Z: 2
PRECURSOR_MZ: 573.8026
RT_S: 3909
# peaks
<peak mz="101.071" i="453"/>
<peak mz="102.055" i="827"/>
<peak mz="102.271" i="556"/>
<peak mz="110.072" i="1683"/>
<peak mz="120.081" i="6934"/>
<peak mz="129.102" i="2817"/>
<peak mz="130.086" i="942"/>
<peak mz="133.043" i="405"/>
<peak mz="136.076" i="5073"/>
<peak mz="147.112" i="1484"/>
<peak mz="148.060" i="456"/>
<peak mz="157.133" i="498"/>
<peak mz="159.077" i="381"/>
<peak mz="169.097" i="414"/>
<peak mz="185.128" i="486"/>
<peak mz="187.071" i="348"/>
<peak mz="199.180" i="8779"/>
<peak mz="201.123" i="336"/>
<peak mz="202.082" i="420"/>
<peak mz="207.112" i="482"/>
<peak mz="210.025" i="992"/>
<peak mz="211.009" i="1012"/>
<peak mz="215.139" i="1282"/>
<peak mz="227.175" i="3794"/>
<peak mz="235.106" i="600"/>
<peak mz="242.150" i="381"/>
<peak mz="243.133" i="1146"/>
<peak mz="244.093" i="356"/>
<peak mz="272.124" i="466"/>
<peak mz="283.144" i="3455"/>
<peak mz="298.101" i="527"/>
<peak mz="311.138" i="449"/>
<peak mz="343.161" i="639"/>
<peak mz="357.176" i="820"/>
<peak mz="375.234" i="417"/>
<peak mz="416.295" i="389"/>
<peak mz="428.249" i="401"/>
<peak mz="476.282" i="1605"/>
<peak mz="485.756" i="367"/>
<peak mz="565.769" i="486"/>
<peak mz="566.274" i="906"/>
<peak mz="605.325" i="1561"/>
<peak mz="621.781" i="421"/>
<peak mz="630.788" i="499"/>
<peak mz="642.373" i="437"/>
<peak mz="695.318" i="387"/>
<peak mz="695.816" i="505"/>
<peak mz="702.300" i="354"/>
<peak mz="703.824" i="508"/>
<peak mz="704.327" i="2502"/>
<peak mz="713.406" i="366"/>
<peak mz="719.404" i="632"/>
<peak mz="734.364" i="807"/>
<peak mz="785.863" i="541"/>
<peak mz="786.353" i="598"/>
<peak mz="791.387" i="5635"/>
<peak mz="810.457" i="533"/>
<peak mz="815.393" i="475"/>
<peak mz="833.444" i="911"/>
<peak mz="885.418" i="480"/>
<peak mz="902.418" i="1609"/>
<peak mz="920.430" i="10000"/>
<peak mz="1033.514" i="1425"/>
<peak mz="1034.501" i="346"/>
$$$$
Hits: {"LLEGEETRLS": 0.99}
Modified residues: none
Molecular formula: C48H83N13O19
Calculated mass: 1145.5928 Da
Error: -1.9 ppm
Share of listed intensity explained: 47%
Bonds covered: 7 of 9
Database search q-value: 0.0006
From protein: Neurofilament light polypeptide (NEFL, P07196)
Position in protein: 392-401
Protein's organism: Homo sapiens
Observed mass: 1145.591 Da
Cleavage: one end was not made by the enzyme
Order taken from the database: R8-S10
Peak labels: [(102.055, "imm. E"), (159.077, "EG-CO internal"), (187.071, "EG internal"), (199.180, "a2"), (201.123, "y2-H2O"), (215.139, "LE-CO internal"), (227.175, "b2"), (243.133, "LE internal"), (375.234, "y3"), (476.282, "y4"), (605.325, "y5"), (734.364, "y6"), (791.387, "y7"), (902.418, "y8-H2O"), (920.430, "y8"), (1033.514, "y9")]

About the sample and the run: The sample was prepared from Homo sapiens. Sample details: material: brain; extract: sarkosyl-insoluble fraction; method: label-free LC-MS/MS, Q Exactive Plus. Digestion of the proteins employed trypsin. The spectra were recorded with HCD fragmentation.